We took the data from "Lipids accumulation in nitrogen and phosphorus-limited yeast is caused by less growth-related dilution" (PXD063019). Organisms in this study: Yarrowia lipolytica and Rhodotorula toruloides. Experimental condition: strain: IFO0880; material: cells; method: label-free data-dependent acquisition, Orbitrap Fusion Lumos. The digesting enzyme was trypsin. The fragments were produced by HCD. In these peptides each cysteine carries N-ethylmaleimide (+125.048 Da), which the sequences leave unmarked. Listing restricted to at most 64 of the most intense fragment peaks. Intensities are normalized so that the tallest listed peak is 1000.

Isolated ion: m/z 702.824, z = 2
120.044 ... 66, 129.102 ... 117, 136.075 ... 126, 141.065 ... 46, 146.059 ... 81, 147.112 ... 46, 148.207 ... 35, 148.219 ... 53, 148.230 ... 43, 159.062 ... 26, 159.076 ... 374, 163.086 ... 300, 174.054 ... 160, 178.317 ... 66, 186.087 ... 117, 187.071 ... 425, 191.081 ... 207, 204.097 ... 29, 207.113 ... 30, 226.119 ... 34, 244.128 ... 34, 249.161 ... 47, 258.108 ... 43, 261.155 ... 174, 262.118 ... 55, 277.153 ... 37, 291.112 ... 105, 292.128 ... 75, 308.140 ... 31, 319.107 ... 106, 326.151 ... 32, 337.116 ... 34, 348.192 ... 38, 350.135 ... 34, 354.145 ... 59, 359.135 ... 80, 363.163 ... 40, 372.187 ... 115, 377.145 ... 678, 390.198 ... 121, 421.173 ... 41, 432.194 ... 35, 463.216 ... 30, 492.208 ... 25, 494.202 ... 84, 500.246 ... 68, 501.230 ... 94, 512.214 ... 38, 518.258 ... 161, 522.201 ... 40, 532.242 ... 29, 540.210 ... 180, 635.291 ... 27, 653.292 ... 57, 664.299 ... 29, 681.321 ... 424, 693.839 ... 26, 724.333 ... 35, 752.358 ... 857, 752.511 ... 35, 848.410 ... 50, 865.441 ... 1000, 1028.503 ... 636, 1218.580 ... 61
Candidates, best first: {"DAW[Trp->Kynurenin]YLAYQENK": 0.90}
Chemical formula: C64H89N15O21; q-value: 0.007; Measured neutral mass: 1403.633 Da; Residues the ladder does not order: D1-A2
Fragment annotation: 129.102 -> y1-H2O | 136.075 -> Y immonium | 147.112 -> y1 | 159.076 -> a2 | 187.071 -> b2 | 244.128 -> y2-NH3 | 249.161 -> internal-YL-CO | 258.108 -> internal-QE | 261.155 -> y2 | 262.118 -> internal-AW[Trp->Kynurenin] | 277.153 -> internal-YL | 292.128 -> internal-YQ | 326.151 -> internal-W[Trp->Kynurenin]Y-CO | 348.192 -> internal-YLA | 354.145 -> internal-W[Trp->Kynurenin]Y | 359.135 -> b3-H2O | 372.187 -> y3-H2O | 377.145 -> b3 | 390.198 -> y3 | 421.173 -> internal-YQE | 492.208 -> internal-AYQE | 500.246 -> y4-H2O | 501.230 -> y4-NH3 | 512.214 -> a4 | 518.258 -> y4 | 522.201 -> b4-H2O | 540.210 -> b4 | 653.292 -> b5 | 664.299 -> y5-NH3 | 681.321 -> y5 | 724.333 -> b6 | 752.358 -> y6 | 848.410 -> y7-NH3 | 865.441 -> y7 | 1028.503 -> y8 | 1218.580 -> y9